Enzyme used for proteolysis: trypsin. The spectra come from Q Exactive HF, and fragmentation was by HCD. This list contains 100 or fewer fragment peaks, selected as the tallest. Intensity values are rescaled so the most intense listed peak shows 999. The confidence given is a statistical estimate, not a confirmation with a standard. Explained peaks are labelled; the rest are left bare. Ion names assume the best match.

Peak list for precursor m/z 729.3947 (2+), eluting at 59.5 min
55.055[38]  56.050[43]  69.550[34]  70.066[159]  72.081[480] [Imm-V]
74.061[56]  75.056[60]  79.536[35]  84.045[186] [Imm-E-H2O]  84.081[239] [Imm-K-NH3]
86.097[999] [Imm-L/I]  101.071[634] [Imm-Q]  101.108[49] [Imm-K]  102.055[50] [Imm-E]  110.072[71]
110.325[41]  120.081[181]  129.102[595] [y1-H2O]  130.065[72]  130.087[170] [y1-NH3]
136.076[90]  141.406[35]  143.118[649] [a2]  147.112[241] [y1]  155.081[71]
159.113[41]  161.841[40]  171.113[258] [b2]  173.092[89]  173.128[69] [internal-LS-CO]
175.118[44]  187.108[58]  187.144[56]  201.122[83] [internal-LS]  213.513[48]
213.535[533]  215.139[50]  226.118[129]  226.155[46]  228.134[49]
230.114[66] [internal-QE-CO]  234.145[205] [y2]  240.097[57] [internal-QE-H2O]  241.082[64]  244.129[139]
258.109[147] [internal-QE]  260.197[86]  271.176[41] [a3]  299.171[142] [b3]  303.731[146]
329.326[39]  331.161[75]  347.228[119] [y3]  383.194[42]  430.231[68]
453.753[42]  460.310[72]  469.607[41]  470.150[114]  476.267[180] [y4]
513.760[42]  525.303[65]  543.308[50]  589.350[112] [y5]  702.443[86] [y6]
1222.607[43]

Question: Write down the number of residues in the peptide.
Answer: Length: 14 residues.

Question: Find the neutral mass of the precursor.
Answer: M = (m/z − 1.00728) × 2 = 1456.775 Da.

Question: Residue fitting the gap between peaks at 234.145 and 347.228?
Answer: Here the gap is 113.083, a match for leucine or isoleucine (L/I) with its residue mass of 113.084.

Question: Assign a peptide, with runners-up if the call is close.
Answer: GIQEGGDVLIELSK
Conf.: 99%